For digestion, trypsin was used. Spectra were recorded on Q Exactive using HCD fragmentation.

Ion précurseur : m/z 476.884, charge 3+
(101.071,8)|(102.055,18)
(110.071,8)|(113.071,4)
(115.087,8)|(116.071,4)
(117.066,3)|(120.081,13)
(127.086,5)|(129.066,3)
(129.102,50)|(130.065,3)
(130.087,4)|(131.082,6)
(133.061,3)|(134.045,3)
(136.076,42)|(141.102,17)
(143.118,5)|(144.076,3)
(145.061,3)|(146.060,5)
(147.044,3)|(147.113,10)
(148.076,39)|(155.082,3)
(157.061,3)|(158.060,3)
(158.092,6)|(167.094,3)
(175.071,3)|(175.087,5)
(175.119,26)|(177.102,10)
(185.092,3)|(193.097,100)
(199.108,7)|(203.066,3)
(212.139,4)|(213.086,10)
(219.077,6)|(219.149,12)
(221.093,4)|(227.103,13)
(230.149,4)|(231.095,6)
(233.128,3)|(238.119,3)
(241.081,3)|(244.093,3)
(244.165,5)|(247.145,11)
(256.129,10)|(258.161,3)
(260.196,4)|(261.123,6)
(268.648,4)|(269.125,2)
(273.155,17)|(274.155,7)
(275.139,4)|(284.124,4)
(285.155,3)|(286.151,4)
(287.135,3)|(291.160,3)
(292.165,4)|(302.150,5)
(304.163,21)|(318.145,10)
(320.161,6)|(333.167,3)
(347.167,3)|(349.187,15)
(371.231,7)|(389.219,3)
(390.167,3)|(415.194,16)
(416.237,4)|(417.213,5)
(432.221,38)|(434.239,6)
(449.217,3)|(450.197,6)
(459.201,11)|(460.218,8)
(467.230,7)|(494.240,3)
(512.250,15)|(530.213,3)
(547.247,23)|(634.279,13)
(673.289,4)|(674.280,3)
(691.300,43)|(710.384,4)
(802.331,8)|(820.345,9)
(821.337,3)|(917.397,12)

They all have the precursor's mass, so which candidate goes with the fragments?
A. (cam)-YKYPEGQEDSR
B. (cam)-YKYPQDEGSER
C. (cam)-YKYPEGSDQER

Answer: C ((cam)-YKYPEGSDQER). Count the b and y ions that match: 9 for A, 8 for B and 12 for C.

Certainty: probable
Fragment annotation:
* 101.071 = imm Q
* 102.055 = imm E
* 117.066 = internal GS-CO
* 136.076 = imm Y
* 145.061 = internal GS
* 158.092 = y1-NH3
* 175.071 = internal SD-CO
* 175.119 = y1
* 193.097 = a1
* 199.108 = internal PE-CO
* 203.066 = internal SD
* 221.093 = b1
* 227.103 = internal PE
* 233.128 = internal YP-CO
* 244.093 = internal DQ
* 261.123 = internal YP
* 284.124 = internal PEG
* 286.151 = y2-H2O
* 287.135 = y2-NH3
* 292.165 = internal KY
* 304.163 = y2
* 349.187 = b2
* 389.219 = internal KYP
* 390.167 = internal YPE
* 415.194 = y3-NH3
* 432.221 = y3
* 450.197 = y8-H2O++
* 459.201 = y8++
* 494.240 = b3-H2O
* 512.250 = b3
* 547.247 = y4
* 634.279 = y5
* 673.289 = y6-H2O
* 674.280 = y6-NH3
* 691.300 = y6
* 802.331 = y7-H2O
* 820.345 = y7
* 917.397 = y8